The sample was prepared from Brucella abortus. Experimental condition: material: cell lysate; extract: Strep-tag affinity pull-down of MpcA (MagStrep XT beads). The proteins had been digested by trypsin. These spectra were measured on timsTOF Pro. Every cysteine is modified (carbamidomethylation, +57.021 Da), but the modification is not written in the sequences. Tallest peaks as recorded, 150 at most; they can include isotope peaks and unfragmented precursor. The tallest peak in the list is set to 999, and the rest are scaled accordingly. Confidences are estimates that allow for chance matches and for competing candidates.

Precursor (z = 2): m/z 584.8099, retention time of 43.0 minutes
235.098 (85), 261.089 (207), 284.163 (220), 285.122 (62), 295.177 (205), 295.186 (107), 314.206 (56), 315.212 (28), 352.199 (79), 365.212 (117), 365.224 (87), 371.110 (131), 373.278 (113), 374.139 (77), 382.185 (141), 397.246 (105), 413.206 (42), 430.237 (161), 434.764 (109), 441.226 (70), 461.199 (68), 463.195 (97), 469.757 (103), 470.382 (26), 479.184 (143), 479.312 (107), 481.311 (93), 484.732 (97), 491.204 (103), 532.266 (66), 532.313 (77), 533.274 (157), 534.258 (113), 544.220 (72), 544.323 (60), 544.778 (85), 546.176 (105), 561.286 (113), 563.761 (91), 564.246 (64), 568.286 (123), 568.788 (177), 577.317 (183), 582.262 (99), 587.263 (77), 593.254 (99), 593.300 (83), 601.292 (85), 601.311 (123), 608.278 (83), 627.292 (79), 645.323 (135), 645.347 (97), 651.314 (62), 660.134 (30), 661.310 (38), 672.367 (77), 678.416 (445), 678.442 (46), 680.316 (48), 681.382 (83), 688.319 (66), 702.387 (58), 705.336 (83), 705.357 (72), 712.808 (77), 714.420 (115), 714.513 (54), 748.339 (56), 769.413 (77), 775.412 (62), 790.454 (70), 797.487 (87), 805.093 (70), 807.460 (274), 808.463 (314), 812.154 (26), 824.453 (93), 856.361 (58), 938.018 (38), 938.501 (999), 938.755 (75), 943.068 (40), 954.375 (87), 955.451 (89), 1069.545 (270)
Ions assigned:
314.206 → SLL internal
315.212 → SLL internal iso1
365.224 → y3
469.757 → y8^2
491.204 → b4
678.416 → y6
807.460 → y7
938.501 → y8
1069.545 → y9
Top candidate: VMMESLLAFK
Estimated confidence: very high
Alternative assignments: none
Calculated monoisotopic mass: 1167.6032 Da | Error: +1.8 ppm | Share of listed intensity explained: 25% | Backbone bonds with an ion: 5 of 9 | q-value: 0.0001 | Protein: Delta-aminolevulinic acid dehydratase (hemB, Q57DZ2) | Species: Brucella abortus | Measured neutral mass: 1167.605 Da